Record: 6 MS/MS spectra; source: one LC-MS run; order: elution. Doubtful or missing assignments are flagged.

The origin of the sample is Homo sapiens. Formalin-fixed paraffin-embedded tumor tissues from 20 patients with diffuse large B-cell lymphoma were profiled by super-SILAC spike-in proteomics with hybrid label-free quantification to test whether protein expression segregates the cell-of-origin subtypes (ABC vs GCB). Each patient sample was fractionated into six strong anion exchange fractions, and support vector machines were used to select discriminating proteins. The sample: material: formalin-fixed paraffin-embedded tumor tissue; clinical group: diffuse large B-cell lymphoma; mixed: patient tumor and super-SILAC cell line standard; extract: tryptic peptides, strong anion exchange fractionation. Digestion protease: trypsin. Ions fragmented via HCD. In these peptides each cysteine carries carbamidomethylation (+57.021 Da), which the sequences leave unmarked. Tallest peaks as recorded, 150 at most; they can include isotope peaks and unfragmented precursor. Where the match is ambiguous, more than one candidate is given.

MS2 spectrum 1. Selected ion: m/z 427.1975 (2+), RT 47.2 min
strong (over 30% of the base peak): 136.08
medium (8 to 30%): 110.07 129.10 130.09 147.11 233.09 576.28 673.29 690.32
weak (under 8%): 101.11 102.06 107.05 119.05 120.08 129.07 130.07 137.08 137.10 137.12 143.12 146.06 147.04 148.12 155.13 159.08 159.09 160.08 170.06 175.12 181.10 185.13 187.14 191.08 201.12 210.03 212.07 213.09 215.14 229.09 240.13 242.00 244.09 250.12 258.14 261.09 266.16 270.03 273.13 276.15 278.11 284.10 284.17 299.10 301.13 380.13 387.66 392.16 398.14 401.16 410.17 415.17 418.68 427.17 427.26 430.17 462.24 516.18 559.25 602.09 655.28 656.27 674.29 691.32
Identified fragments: y1 +K (147.11); y2 +E (276.15); y3 +W (462.24); y4 +N (576.28); y5 +N (690.32); b2 +YN (278.11); b3 +N (392.16); y1-H2O (129.10); y1-NH3 (130.09); y2-H2O (258.14); y4-NH3 (559.25); y5-NH3 (673.29); b2-NH3 (261.09); a2 (250.12); precursor-NH3^2 (418.68); int NN (229.09); int NW-CO (273.13); int NW (301.13); int NNW (415.17); K immonium (101.11); E immonium (102.06); Y immonium (136.08); W immonium (159.09); Y immonium+i (137.08); y1+i (148.12); y5-NH3+i (674.29); y5+i (691.32)
Interpretation: YNNWEK, very strong
Protein: Mast cell carboxypeptidase A (CPA3, P15088)
Taxon: Homo sapiens
Order not fixed by the main ion series: none

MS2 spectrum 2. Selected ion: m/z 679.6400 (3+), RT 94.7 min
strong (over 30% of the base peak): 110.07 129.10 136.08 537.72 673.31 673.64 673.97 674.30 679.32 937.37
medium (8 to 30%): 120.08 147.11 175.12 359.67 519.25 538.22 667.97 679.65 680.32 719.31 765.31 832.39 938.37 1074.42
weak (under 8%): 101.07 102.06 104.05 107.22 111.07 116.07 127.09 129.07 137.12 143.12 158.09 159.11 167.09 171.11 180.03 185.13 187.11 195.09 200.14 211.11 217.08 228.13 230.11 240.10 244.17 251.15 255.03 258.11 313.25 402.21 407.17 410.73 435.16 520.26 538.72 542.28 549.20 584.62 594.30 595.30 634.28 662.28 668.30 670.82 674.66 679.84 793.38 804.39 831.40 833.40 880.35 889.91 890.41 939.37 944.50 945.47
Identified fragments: y1 +R (175.12); y4 +QSE (519.25); y5 +D (634.28); y6 +M (765.31); y7 +D (880.35); y8 +G (937.37); y9 +H (1074.42); y9^2 (537.72); y16^2 (889.91); b2 +QE (258.11); y1-NH3 (158.09); b2-H2O (240.10); b4-NH3 (435.16); b5-NH3 (549.20); b6-NH3 (662.28); b7-NH3 (719.31); b7-H2O^2 (359.67); b8-H2O (831.40); b8-NH3 (832.39); b9-H2O (944.50); b9-NH3 (945.47); a1 (101.07); a2 (230.11); precursor-H2O^3 (673.31); precursor-NH3^3 (673.64); precursor^3 (679.32); int LG-CO (143.12); int GH-CO (167.09); int LG (171.11); int GH (195.09); int NL-CO (200.14); int SE (217.08); int NL (228.13); int LH (251.15); E immonium (102.06); M immonium (104.05); H immonium (110.07); H immonium+i (111.07); y4+i (520.26); y9^2+i (538.22); y9^2+2i (538.72); precursor-NH3^3+i (673.97); precursor^3+i (679.65); b8-NH3+i (833.40); y16^2+i (890.41); y8+i (938.37)
Interpretation: QEGHNLGLLHGDMDQSER selected as M+1, weak or QEGHN(deam)LGLLHGDMDQSER, very weak
Deamidation and a 13C precursor both add about 1 Da.
Protein: ATP-dependent RNA helicase DDX42 (DDX42, Q86XP3)
Taxon: Homo sapiens

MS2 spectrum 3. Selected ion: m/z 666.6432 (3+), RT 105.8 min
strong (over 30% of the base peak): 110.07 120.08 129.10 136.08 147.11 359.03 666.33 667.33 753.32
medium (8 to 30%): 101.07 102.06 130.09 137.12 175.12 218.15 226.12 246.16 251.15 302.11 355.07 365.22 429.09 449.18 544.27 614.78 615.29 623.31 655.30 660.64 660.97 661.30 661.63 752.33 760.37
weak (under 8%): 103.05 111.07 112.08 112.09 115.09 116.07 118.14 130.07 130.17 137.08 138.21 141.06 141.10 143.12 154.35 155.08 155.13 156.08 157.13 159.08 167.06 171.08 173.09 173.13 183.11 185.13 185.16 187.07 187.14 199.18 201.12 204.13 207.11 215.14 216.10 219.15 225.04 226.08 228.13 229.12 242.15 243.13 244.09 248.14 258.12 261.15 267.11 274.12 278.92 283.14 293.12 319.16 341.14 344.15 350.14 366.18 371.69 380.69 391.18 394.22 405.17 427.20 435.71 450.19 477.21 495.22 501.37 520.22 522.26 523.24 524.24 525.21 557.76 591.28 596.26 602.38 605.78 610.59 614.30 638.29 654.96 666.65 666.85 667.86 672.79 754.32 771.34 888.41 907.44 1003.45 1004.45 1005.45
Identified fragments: y1 +R (175.12); y2 +A (246.16); y5 +TFE (623.31); y6 +H (760.37); y6^2 (380.69); y8 +N(deam)Q (1003.45); y10^2 +PQ (614.78); b3 +QFE (405.17); y6-H2O^2 (371.69); y7-H2O^2 (435.71); y10-H2O^2 (605.78); b2-H2O (258.12); b4-NH3 (525.21); b5-NH3 (638.29); b5-H2O^2 (319.16); b6-H2O (752.33); b6-NH3 (753.32); a1 (101.07); a2 (248.14); precursor-H2O^3 (660.64); precursor-NH3^3 (660.97); int DPQ (341.14); int HLD (366.18); int EHLD (495.22); E immonium (102.06); H immonium (110.07); R-NH3 immonium (112.09); F immonium (120.08); H immonium+i (111.07); precursor-NH3^3+i (661.30); precursor-NH3^3+2i (661.63); y8+i (1004.45); y8+2i (1005.45)
Interpretation: QFEHLDPQN(deam)QHTFEAR, weak or QFEHLDPQNQ(deam)HTFEAR, very weak
Localization is not certain.
Protein: Nucleobindin-1 (NUCB1, Q02818)
Taxon: Homo sapiens

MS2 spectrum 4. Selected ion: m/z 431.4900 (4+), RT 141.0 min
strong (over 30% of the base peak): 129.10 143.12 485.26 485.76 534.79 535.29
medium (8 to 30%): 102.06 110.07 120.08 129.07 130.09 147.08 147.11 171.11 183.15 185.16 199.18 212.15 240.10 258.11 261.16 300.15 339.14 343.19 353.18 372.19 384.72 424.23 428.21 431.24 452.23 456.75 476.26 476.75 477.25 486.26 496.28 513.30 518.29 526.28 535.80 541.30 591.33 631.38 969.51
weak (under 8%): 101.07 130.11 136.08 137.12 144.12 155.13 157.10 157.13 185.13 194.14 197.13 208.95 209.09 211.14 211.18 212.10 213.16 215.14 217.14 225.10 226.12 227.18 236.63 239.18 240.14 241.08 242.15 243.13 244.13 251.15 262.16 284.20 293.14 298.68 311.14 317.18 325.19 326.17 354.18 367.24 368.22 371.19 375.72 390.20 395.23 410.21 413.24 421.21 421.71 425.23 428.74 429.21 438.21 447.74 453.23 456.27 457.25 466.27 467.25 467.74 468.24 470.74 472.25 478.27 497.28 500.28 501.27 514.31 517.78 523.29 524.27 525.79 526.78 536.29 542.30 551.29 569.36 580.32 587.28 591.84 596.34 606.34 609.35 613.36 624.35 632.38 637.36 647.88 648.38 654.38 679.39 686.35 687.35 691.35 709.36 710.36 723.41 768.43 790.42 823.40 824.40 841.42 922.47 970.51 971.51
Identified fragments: y1 +K (147.11); y2 +N (261.16); y3 +E (390.20); y4 +K (518.29); y5 +L (631.38); y6 +H (768.43); y6^2 (384.72); y8^2 +GS (456.75); y9 +G (969.51); y9^2 (485.26); y10^2 +V (534.79); y11^2 +L (591.33); y12^2 +L (647.88); b2 +GL (171.11); b3 +E (300.15); b4 +Q (428.21); b5 +L (541.30); b6 +L (654.38); y1-H2O (129.10); y1-NH3 (130.09); y2-NH3 (244.13); y3-H2O (372.19); y4-H2O (500.28); y4-NH3 (501.27); y5-H2O (613.36); y6-H2O^2 (375.72); y8-H2O^2 (447.74); y9-H2O^2 (476.26); y9-NH3^2 (476.75); y10-H2O^2 (525.79); y10-NH3^2 (526.28); b4-H2O (410.21); b5-H2O (523.29); b5-NH3 (524.27); b6-NH3 (637.36); a2 (143.12); a5 (513.30); int VG (157.10); int LV-CO (185.16); int LL-CO (199.18); int LV (213.16); int LE-CO (215.14); int SH (225.10); int LL (227.18); int EQ-H2O (240.10); int QL (242.15); int LE (243.13); int HL (251.15); int EQ (258.11); int GGSH (339.14); int LEQ-H2O (353.18); int LEQ (371.19); Q immonium (101.07); E immonium (102.06); H immonium (110.07); y1-H2O+i (130.11); a2+i (144.12); y2+i (262.16); int LEQ-H2O+i (354.18); b4+i (429.21); y8^2+i (457.25); y9-NH3^2+i (477.25); y9^2+i (485.76); y9^2+2i (486.26); a5+i (514.31); y10-NH3^2+i (526.78); y10^2+i (535.29); y10^2+2i (535.80); b5+i (542.30); y11^2+i (591.84); y5+i (632.38); y12^2+i (648.38); y9+i (970.51); y9+2i (971.51)
Interpretation: GLEQLLVGGSHLKENK selected as M+1, strong
Protein: Collagen alpha-1(VI) chain (COL6A1, P12109)
Taxon: Homo sapiens
Order not fixed by the main ion series: G1-L2, G9-S10

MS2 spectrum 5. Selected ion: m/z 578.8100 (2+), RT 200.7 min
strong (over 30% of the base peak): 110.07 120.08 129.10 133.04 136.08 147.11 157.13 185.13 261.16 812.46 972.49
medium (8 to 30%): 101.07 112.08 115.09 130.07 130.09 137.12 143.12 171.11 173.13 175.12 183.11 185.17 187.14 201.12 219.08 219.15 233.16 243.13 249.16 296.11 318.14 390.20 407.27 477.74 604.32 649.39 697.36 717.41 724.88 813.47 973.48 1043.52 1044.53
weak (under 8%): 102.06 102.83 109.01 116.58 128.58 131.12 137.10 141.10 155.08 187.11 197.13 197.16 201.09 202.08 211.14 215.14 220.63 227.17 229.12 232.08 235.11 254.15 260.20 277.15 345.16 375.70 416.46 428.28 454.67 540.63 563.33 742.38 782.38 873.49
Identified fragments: y1 +K (147.11); y2 +L (260.20); y3 +F (407.27); y5 +LE (649.39); y6 +Y (812.46); y7 +C (972.49); y8 +A (1043.52); b2 +LA (185.13); b3 +C (345.16); y1-H2O (129.10); y1-NH3 (130.09); y7-H2O^2 (477.74); a2 (157.13); int LE-CO (215.14); int AC (232.08); int FL-CO (233.16); int LE (243.13); int YL-CO (249.16); int FL (261.16); int YL (277.15); int LEF (390.20); E immonium (102.06); F immonium (120.08); C(cam) immonium (133.04); Y immonium (136.08); y8+i (1044.53)
Interpretation: LACYLEFLK, very strong
Protein: NACHT, LRR and PYD domains-containing protein 1 (NLRP1, Q9C000)
Taxon: Homo sapiens
Order not fixed by the main ion series: L5-E6

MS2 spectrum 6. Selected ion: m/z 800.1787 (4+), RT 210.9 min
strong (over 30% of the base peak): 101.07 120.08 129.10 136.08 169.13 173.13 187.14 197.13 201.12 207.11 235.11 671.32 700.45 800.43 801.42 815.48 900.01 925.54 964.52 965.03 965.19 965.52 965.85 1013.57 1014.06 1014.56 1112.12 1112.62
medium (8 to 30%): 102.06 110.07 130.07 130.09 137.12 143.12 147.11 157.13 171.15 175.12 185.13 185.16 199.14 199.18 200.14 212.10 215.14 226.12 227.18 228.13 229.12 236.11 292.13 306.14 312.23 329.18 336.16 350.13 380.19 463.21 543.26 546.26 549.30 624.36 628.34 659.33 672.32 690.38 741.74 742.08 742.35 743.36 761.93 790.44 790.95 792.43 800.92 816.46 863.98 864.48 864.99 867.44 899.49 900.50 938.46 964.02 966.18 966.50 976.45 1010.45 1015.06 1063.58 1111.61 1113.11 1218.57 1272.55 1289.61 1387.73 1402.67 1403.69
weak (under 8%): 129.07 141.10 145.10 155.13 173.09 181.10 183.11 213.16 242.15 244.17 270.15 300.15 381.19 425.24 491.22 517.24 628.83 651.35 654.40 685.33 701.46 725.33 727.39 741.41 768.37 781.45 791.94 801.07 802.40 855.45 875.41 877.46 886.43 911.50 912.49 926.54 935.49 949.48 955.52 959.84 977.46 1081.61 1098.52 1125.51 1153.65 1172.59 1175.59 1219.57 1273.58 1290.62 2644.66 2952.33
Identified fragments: y1 +K (147.11); y6 (700.45); y7 +D (815.48); y13^2 (761.93); y14^2 +G (790.44); y15^2 +F (863.98); y16^2 +A (899.49); y17^2 +E (964.02); y18^2 +V (1013.57); y20^2 +PV (1111.61); y20^3 (741.41); b2 +AY (235.11); b3 +A (306.14); b6 +PGG (517.24); b8 +PA (685.33); b10 +YQ (976.45); b12 +PV (1172.59); y1-H2O (129.10); y1-NH3 (130.09); y8-H2O (925.54); y9-NH3 (1063.58); y14-H2O^2 (781.45); y17-NH3^2 (955.52); a2 (207.11); int PGG (212.10); int APG (226.12); int VEA (300.15); int PGGPA (380.19); int PVVE (425.24); int PGGPAY (543.26); Q immonium (101.07); E immonium (102.06); H immonium (110.07); F immonium (120.08); Y immonium (136.08); b2+i (236.11); int PGGPA+i (381.19); y6+i (701.46); y14^2+i (790.95); y15^2+i (864.48); y15^2+2i (864.99); y8-H2O+i (926.54); y17^2+i (964.52); y17^2+2i (965.03)
Interpretation: AYAPGGPAYQPVVEAFGTDILHKDGIINRK, strong
Protein: Bifunctional coenzyme A synthase (COASY, Q13057)
Taxon: Homo sapiens
Order not fixed by the main ion series: A1-Y2, P4-G6, P7-A8, Y9-Q10, P11-V12, T18-K23, G25-R29